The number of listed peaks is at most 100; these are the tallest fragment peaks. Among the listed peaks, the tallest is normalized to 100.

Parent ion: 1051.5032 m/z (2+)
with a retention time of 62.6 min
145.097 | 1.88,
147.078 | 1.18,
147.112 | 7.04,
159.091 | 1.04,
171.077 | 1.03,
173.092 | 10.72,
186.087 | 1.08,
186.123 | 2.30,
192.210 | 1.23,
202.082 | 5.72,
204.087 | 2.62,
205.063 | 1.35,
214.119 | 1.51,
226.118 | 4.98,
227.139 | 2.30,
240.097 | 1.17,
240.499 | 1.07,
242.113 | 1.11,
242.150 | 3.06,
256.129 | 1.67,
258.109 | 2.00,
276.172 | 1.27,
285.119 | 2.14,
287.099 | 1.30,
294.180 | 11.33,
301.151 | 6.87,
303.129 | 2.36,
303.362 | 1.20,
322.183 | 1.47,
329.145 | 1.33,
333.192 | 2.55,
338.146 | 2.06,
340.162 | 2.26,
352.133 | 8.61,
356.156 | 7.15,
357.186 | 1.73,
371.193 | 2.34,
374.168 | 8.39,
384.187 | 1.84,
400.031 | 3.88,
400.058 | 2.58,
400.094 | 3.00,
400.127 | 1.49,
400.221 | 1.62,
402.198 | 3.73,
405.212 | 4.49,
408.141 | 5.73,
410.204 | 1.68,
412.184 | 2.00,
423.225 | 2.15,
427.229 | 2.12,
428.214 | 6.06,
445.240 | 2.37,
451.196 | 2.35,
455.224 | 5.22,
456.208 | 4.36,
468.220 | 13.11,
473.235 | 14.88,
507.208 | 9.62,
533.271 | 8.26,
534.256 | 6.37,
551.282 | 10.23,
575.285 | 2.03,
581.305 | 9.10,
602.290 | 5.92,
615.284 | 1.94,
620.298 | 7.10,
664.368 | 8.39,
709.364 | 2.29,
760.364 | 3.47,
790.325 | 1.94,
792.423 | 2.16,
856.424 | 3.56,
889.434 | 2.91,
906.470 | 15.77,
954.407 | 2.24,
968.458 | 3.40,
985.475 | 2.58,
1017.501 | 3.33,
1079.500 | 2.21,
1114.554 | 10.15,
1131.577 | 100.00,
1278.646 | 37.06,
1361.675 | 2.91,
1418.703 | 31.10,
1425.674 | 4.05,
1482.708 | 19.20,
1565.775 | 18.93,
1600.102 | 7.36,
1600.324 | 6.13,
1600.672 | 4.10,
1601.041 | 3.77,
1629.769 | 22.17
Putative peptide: ATSNVFGM(ox)FPQNQIQEFK [99%]
Chemical formula: C94H140N24O29S | Calculated mass: 2100.9939 Da | Bonds covered: 14 of 17 | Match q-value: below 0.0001 | Protein's organism: Schistosoma mansoni
Peaks accounted for: [(147.112, "y1"), (294.180, "y2"), (423.225, "y3"), (551.282, "y4"), (664.368, "y5"), (792.423, "y6"), (906.470, "y7"), (1131.577, "y9"), (1278.646, "y10"), (1425.674, "y11"), (1482.708, "y12"), (1629.769, "y13"), (173.092, "b2"), (374.168, "b4"), (473.235, "b5"), (620.298, "b6"), (276.172, "y2-18"), (405.212, "y3-18"), (533.271, "y4-18"), (534.256, "y4-17"), (889.434, "y7-17"), (1017.501, "y8-17"), (1114.554, "y9-17"), (1361.675, "y11-64"), (1418.703, "y12-64"), (1565.775, "y13-64"), (242.113, "b3-18"), (356.156, "b4-18"), (455.224, "b5-18"), (456.208, "b5-17"), (602.290, "b6-18"), (760.364, "b8-64"), (954.407, "b9-17"), (145.097, "a2"), (445.240, "a5"), (186.123, "internal NV-28"), (202.082, "internal SN"), (205.063, "internal GM(ox)"), (214.119, "internal NV"), (226.118, "internal PQ"), (240.097, "internal QE-18"), (242.150, "internal QI"), (258.109, "internal QE"), (285.119, "internal TSN-18"), (301.151, "internal SNV"), (303.129, "internal TSN"), (340.162, "internal PQN"), (352.133, "internal FGM(ox)"), (371.193, "internal IQE"), (402.198, "internal TSNV"), (468.220, "internal PQNQ"), (581.305, "internal PQNQI"), (709.364, "internal PQNQIQ")]

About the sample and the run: The sample material stems from Schistosoma mansoni. The sample: material: esophageal fragment of adult worm; time: adult, 45 days after mouse infection. Enzymatic digestion was performed using trypsin. Mass spectrometer: Q Exactive HF.